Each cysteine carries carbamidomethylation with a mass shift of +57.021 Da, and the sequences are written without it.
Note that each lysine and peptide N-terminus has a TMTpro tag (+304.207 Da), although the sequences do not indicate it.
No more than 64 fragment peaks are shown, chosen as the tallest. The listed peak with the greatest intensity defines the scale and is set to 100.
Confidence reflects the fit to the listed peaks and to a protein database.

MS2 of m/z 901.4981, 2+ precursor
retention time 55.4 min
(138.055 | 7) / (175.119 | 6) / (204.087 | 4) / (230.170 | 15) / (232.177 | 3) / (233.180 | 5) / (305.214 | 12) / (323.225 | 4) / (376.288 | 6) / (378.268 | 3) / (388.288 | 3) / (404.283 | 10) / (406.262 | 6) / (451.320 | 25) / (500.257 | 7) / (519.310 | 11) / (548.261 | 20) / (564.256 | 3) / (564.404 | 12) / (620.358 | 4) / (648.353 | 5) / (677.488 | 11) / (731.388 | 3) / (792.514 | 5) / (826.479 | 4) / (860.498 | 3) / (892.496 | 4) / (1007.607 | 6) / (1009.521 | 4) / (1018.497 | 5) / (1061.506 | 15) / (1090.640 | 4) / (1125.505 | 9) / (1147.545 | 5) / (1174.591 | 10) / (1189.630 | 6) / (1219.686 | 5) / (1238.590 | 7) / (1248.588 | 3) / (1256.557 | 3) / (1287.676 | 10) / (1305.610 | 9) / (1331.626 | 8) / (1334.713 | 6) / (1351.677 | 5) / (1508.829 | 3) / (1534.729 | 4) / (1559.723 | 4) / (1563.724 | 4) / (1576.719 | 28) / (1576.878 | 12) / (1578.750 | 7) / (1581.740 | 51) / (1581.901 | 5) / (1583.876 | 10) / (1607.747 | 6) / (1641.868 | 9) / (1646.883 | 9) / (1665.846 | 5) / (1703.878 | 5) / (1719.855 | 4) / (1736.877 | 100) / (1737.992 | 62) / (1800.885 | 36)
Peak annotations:
305.214,whole tag
376.288,a1
404.283,b1
451.320,y1
519.310,b2
564.404,y2
620.358,a3
648.353,b3
677.488,y3
731.388,b4-64
792.514,y4
892.496,precursor-18^2
1007.607,y6
1061.506,b7-64
1090.640,y7-64
1125.505,b7
1174.591,b8-64
1219.686,y8-64
1238.590,b8
1287.676,b9-64
1334.713,y9-64
1351.677,b9
Putative peptide: VDEM[Oxidation]SQDIIK (0.99)
Mods: oxidation on M4
Theoretical neutral mass: 1800.9788 Da
Explained intensity: 27%
Cleavages seen: 8 of 9
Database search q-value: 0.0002
Observed mass: 1800.982 Da
Order taken from the database: S5-Q6

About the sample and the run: Sample source (organism): Rattus norvegicus. Sample conditions: material: hippocampus; time: young adult (8 weeks old at start); tmt mix: ethanol gavage and water gavage rats; fraction: 16. Cleaved with trypsin. Recorded on Q Exactive HF.